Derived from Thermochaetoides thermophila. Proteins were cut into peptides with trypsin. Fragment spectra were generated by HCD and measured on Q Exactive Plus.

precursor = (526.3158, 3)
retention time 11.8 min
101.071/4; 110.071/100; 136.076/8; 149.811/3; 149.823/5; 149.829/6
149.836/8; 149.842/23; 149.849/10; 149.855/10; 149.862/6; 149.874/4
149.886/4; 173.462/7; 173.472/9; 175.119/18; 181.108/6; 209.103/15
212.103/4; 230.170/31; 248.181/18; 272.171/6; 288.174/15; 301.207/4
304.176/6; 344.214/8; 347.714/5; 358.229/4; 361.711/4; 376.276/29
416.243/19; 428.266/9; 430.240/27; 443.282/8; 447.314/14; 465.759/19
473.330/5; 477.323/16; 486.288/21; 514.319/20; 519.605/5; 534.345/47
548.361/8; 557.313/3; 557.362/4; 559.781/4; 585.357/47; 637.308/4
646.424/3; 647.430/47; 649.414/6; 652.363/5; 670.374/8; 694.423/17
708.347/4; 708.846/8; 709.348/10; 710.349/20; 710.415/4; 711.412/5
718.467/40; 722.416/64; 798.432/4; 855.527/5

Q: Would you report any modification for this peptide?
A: Yes, list a TMT 6/10/11-plex tag on the N-terminus and a TMT 6/10/11-plex tag on K11.

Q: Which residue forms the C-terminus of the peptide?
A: K, that is, lysine.

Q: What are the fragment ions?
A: y1 +K[+229.1629] (376.28) | y2 +A (447.31) | y3 +S (534.35) | y4 +I (647.43) | y5 +A (718.47) | y6 +H (855.53) | y6(2+) (428.27) | b1 +[+229.1629]-N (344.21) | b2 +V (443.28) | b3 +A (514.32) | b4 +A (585.36) | b5 +H (722.42) | b5(2+) (361.71) | b6(2+) +H (430.24) | b7(2+) +A (465.76) | a4 (557.36) | a5 (694.42) | internal AH-CO (181.11) | internal AH (209.10) | imm H (110.07) | whole tag (230.17)

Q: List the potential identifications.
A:
- [+229.1629]-NVAAHHAISAK[+229.1629] - 99%